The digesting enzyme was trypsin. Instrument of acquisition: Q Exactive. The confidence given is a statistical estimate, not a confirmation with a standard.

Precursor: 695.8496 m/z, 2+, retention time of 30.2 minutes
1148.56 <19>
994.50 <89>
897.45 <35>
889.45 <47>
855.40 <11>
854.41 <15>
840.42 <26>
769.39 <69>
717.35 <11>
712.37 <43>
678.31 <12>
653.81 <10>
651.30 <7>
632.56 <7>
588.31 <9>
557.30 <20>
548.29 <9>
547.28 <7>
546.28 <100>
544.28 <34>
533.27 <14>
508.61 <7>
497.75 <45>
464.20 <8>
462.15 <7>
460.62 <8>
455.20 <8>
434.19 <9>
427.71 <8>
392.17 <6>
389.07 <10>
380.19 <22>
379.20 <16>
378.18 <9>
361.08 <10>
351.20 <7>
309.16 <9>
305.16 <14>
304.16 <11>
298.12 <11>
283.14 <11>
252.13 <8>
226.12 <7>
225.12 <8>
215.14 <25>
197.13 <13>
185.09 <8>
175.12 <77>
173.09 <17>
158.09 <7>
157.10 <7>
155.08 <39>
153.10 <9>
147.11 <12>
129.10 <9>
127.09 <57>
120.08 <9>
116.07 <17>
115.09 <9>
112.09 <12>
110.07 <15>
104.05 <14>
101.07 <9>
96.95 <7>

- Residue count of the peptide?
  15 amino acid residues.

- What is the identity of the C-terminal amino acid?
  Residue: arginine (R).

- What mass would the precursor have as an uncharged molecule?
  Multiplying (m/z − 1.00728) by 2 gives a neutral mass of 1389.685 Da.

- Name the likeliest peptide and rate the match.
  - EIGPPGAGPAPSQGR | 0.90

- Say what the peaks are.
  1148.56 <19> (y13)
994.50 <89> (y11)
897.45 <35> (y10)
889.45 <47> (?)
855.40 <11> (?)
854.41 <15> (?)
840.42 <26> (y9)
769.39 <69> (y8)
717.35 <11> (?)
712.37 <43> (y7)
678.31 <12> (?)
653.81 <10> (?)
651.30 <7> (?)
632.56 <7> (?)
588.31 <9> (?)
557.30 <20> (?)
548.29 <9> (?)
547.28 <7> (?)
546.28 <100> (y12^2)
544.28 <34> (y5)
533.27 <14> (b6-H2O)
508.61 <7> (?)
497.75 <45> (y11^2)
464.20 <8> (?)
462.15 <7> (?)
460.62 <8> (?)
455.20 <8> (?)
434.19 <9> (?)
427.71 <8> (?)
392.17 <6> (?)
389.07 <10> (?)
380.19 <22> (int PPGAG)
379.20 <16> (b4-H2O)
378.18 <9> (?)
361.08 <10> (?)
351.20 <7> (?)
309.16 <9> (int GPPG)
305.16 <14> (?)
304.16 <11> (?)
298.12 <11> (?)
283.14 <11> (?)
252.13 <8> (int GPP)
226.12 <7> (int PGA)
225.12 <8> (b2-H2O)
215.14 <25> (a2)
197.13 <13> (?)
185.09 <8> (int PS)
175.12 <77> (y1)
173.09 <17> (?)
158.09 <7> (y1-NH3)
157.10 <7> (int PS-CO)
155.08 <39> (int GP)
153.10 <9> (?)
147.11 <12> (?)
129.10 <9> (?)
127.09 <57> (int GP-CO)
120.08 <9> (?)
116.07 <17> (?)
115.09 <9> (?)
112.09 <12> (immonium R-NH3)
110.07 <15> (?)
104.05 <14> (?)
101.07 <9> (immonium Q)
96.95 <7> (?)

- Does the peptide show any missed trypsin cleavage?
  There are none.

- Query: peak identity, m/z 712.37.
  For m/z 712.37, the assignment is y7: the last 7 residues (PAPSQGR), charge 1+.